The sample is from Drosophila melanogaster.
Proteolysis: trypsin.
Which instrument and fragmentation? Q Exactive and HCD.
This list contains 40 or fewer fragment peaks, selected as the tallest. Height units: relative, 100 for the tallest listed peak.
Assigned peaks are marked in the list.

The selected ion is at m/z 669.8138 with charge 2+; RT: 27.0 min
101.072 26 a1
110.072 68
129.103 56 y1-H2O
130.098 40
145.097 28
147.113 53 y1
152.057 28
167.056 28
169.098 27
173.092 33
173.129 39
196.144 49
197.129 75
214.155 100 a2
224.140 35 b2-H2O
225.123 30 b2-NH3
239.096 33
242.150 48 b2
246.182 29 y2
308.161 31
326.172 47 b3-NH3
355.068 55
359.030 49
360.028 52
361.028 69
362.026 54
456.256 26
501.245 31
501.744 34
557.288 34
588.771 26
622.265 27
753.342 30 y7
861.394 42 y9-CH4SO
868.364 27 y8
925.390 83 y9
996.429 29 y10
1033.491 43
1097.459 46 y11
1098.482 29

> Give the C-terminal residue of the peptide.
Residue: lysine (K).

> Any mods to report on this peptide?
The answer is yes: deamidation on N6 and oxidation on M10.

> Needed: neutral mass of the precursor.
By the relation M = (m/z − 1.00728) × 2, M is 1337.613 Da.

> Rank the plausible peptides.
1. QLTAGN(deam)SDAM(ox)SVK, confident, 98%

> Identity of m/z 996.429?
Assignment for m/z 996.429: y10, i.e. the last 10 residues (AGNSDAMSVK), charge 1+.